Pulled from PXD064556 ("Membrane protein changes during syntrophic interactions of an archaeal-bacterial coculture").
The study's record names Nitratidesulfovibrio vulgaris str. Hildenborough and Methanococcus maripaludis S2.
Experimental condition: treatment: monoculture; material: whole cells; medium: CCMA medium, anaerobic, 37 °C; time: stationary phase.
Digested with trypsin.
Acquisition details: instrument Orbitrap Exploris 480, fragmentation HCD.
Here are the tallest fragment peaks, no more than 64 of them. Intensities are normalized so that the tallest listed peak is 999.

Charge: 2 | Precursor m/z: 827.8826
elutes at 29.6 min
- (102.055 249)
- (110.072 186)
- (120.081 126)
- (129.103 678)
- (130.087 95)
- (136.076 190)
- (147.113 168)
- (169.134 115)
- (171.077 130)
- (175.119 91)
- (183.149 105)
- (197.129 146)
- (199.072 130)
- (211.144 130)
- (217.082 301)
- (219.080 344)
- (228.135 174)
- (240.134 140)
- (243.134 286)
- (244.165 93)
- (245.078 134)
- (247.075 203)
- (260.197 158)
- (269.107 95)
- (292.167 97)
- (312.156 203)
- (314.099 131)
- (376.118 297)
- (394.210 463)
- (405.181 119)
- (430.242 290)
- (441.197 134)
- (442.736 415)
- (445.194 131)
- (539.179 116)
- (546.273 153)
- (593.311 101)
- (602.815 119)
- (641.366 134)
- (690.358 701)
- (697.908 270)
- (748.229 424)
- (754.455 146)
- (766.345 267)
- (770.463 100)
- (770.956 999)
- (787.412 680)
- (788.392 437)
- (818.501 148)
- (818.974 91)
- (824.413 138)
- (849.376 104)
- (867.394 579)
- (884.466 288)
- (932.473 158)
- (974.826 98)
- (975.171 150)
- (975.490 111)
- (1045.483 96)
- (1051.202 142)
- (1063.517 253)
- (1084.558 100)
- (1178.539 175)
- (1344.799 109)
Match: DMEYKVTPVDESEL 0.99
PTMs: none
Precursor error: +3.8 ppm
Explained intensity: 24%
From protein: Uncharacterized protein (MMP0884, Q6LYV3)
Position in protein: 152-165
Taxon: Methanococcus maripaludis
Measured neutral mass: 1653.751 Da
Annotated peaks: 102.055 = imm(E) | 136.076 = imm(Y) | 219.080 = a2 | 243.134 = y2-H2O | 247.075 = b2 | 312.156 = PVD internal | 376.118 = b3 | 441.197 = PVDE internal | 539.179 = b4 | 766.345 = b6 | 849.376 = b7-H2O | 867.394 = b7 | 1063.517 = b9 | 1178.539 = b10